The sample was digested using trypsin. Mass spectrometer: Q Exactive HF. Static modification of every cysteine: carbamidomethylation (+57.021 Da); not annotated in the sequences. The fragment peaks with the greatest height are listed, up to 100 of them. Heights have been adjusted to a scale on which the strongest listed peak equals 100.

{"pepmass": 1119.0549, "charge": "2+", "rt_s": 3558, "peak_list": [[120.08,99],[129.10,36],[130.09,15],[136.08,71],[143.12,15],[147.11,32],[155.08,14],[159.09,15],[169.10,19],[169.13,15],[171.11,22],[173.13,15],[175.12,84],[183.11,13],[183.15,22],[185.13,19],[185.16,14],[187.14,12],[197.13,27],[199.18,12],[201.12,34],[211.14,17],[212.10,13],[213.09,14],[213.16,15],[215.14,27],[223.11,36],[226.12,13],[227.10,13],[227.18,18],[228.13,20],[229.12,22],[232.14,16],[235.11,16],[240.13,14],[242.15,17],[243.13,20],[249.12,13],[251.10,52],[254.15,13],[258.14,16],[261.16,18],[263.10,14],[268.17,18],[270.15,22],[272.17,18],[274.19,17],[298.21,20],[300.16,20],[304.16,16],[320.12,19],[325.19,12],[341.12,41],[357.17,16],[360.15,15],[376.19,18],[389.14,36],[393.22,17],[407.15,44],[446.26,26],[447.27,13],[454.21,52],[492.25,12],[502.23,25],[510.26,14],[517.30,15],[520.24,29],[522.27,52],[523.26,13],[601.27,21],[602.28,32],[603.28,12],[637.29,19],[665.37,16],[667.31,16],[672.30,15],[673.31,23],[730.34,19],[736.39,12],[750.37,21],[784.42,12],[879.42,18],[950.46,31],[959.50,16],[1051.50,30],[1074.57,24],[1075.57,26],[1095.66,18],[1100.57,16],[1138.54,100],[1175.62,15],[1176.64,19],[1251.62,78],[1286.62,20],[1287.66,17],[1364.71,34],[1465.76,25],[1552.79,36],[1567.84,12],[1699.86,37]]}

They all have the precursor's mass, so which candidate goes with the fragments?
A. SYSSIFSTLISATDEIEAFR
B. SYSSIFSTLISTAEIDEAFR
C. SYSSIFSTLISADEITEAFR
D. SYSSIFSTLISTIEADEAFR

Best fit: B
Match counts for b and y ions: 12 for A, 16 for B, 12 for C and 14 for D.

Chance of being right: 99%
Identified fragments: y1 (175.12), y3 (393.22), y4 (522.27), y5 (637.29), y6 (750.37), y7 (879.42), y8 (950.46), y9 (1051.50), y10 (1138.54), y11 (1251.62), y12 (1364.71), y13 (1465.76), y14 (1552.79), y15 (1699.86), b2 (251.10), b12 (1287.66), b3-H2O (320.12), b4-H2O (407.15), b5-H2O (520.24), b6-H2O (667.31), a2 (223.11), SI-CO internal (173.13), SI-H2O internal (183.11), TL-CO internal (187.14), TL-H2O internal (197.13), LI-CO internal (199.18), SI internal (201.12), TL internal (215.14), LI internal (227.18), ID internal (229.12), FS internal (235.11), EI internal (243.13), IF internal (261.16), imm F (120.08), imm Y (136.08)